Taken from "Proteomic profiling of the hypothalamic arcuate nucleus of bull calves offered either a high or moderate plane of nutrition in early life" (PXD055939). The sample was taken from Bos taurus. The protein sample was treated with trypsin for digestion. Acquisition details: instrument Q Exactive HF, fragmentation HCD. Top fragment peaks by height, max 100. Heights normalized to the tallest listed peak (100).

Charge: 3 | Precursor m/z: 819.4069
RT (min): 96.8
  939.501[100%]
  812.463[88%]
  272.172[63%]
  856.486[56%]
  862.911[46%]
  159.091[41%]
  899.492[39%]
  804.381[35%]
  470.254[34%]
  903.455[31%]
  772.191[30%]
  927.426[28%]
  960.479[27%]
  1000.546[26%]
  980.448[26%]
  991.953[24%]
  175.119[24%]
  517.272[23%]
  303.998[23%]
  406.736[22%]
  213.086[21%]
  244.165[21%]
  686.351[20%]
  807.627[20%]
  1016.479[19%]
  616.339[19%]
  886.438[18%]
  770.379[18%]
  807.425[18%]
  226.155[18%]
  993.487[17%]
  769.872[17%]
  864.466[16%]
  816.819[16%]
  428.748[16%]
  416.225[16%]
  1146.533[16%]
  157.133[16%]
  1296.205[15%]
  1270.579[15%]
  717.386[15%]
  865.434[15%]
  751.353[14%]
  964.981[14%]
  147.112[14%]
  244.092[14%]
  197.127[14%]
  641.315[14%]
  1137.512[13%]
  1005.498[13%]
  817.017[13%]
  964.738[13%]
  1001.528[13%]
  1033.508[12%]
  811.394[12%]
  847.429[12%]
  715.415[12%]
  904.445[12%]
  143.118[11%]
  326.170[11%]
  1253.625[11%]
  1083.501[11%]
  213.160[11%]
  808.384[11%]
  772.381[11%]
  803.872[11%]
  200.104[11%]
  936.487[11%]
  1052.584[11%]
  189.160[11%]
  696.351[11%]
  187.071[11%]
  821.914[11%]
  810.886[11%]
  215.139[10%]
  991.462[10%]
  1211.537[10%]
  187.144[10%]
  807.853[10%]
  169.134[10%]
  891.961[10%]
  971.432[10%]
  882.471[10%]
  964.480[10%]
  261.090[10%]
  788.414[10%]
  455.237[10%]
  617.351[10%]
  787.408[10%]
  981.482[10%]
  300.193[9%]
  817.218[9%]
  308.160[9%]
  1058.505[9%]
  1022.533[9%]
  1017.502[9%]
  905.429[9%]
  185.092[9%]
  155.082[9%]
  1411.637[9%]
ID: EMYPKPFFETWTSPVVTPGSR 99%
Molecular formula: C115H166N26O32S
Theoretical neutral mass: 2455.1882 Da
Mass error: +4.3 ppm
Share of listed intensity explained: 21%
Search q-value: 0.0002
Protein match: Immunoglobulin superfamily member 1 (IGSF1, A0AAA9SNC4)
Protein positions: 816-836
Precursor neutral mass: 2455.199 Da
Stretches of unproven order: E1-M2, Y3-K5, P6-T10, P18-S20
Identified fragments:
159.091,imm. W
175.119,y1
200.104,y4-17^2+
261.090,b2
300.193,internal VVT
406.736,y8^2+
416.225,y4
517.272,y5
616.339,y6
715.415,y7
812.463,y8
882.471,y9-17
899.492,y9
904.445,y16^2+
1000.546,y10
1270.579,b10